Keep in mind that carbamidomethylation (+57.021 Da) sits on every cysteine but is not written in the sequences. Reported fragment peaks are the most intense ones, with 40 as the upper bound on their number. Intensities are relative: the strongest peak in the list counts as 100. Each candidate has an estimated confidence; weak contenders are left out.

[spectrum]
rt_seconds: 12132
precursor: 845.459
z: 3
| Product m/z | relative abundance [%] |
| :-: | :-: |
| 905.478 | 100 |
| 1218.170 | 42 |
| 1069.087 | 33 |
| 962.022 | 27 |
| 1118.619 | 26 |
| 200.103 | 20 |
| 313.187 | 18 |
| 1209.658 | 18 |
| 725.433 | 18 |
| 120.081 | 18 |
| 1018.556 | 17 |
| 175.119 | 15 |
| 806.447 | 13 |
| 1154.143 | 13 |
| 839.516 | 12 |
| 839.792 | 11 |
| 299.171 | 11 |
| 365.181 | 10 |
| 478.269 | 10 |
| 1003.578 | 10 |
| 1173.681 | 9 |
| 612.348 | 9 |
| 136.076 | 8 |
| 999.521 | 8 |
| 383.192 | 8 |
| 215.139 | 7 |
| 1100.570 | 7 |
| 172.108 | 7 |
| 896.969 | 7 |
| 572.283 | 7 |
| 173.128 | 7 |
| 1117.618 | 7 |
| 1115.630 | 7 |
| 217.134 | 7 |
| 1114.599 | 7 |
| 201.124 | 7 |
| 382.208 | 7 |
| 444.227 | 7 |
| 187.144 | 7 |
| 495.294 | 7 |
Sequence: [+42.0106]-GQAVTLLPFFTSLTGGSLEELRR
Conf.: 90%
Mods: acetylation on the N-terminus
Share of listed intensity explained: 68%
Bonds covered: 8 of 22
Residues the ladder does not order: P8-R22
Explained peaks: y1 = 175.119, y16++ = 905.478, y17++ = 962.022, y18++ = 1018.556, y19++ = 1069.087, y20++ = 1118.619, y21++ = 1154.143, y22++ = 1218.170, y9-NH3 = 999.521, y10-NH3 = 1100.570, y16-NH3++ = 896.969, y22-NH3++ = 1209.658, a2 = 200.103, precursor-NH3+++ = 839.792, internal VT-CO = 173.128, internal TL-CO = 187.144, internal VT = 201.124, internal TL = 215.139, internal QAV = 299.171, imm F = 120.081

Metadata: Derived from Homo sapiens. HEK293 protein digest; peptides focused on 7 cm IPG strips (pH 3-10 linear or other gradients), strips cut into pieces, peptides eluted and analysed by LC-MS/MS on a Q Exactive. The sample: run type: fraction series; strain: HEK293; material: cells; dose: 250 µg peptide; fraction: 06. Protease used: trypsin. Precursors were fragmented using HCD.